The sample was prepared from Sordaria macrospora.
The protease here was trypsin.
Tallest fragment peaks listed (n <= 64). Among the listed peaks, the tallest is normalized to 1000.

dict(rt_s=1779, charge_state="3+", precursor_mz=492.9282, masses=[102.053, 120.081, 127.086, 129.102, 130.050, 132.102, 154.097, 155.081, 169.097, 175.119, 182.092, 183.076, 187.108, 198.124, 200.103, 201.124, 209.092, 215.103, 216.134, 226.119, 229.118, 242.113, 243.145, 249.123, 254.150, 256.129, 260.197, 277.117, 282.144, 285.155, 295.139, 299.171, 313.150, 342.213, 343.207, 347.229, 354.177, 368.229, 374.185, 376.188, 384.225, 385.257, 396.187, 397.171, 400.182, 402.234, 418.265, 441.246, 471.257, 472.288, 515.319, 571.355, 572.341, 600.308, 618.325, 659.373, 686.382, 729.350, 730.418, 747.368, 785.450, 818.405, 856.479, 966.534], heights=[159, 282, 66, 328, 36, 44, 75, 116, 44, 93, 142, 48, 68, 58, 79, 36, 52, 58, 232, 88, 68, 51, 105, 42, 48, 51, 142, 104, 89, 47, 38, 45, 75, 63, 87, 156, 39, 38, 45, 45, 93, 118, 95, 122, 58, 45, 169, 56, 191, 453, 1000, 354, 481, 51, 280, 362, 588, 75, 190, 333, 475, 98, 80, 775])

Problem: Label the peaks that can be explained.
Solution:
132.102 y1 +L
260.197 y2 +K
347.229 y3 +S
418.265 y4 +A
515.319 y5 +P
572.341 y6 +G
659.373 y7 +S
243.145 b2 +NK
342.213 b3 +V
471.257 b4 +E
618.325 b5 +F
747.368 b6 +E
374.185 b6++
818.405 b7 +A
201.124 y4-NH3++
226.119 b2-NH3
600.308 b5-H2O
127.086 internal GP-CO
155.081 internal GP
169.097 internal PA
198.124 internal SK-H2O
216.134 internal SK
229.118 internal VE
242.113 internal SGP
249.123 internal EF-CO
256.129 internal PAS
277.117 internal EF
313.150 internal ASGP
376.188 internal VEF
384.225 internal PASK
120.081 imm(F)

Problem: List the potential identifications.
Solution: NKVEFEASGPASKL
Confidence in the match: 99%

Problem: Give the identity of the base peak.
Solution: m/z: 515.319 | Ion: y5 | Description: the last 5 residues (PASKL), charge 1+

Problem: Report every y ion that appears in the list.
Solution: y1, y2, y3, y4, y5, y6 and y7.